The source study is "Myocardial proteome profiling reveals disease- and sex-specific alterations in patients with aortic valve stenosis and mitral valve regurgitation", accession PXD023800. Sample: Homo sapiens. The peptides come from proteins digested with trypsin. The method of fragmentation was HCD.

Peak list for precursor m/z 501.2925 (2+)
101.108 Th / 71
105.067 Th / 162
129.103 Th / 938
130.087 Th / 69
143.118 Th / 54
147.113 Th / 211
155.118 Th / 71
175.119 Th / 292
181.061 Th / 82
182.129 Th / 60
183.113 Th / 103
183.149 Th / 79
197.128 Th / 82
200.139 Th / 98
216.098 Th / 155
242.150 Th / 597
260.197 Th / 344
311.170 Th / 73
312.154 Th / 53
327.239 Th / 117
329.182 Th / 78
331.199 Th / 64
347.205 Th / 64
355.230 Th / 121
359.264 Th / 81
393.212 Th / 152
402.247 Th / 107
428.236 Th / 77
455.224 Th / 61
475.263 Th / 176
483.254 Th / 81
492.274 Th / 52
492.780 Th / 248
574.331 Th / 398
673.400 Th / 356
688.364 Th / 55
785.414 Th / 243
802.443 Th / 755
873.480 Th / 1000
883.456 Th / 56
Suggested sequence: KAEVVQTAR
Est. probability: 0.99
Modified residues: none | Theoretical neutral mass: 1000.5665 Da | Intensity explained: 54% | Bonds covered: 7 of 8 | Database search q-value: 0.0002 | Protein match: Protein unc-45 homolog B (UNC45B, Q8IWX7) | Protein positions: 907-915 | Neutral mass: 1000.570 Da | Order not fixed by the main ion series: T7-A8
Assignments: {"101.108": "a1", "175.119": "y1", "182.129": "b2-H2O", "183.113": "b2-NH3", "200.139": "b2", "311.170": "b3-H2O", "312.154": "b3-NH3", "329.182": "b3", "347.205": "y3", "393.212": "y7-NH3 2+", "428.236": "y8-H2O 2+", "475.263": "y4", "492.780": "precursor-NH3 2+", "574.331": "y5", "673.400": "y6", "785.414": "y7-NH3", "802.443": "y7", "873.480": "y8"}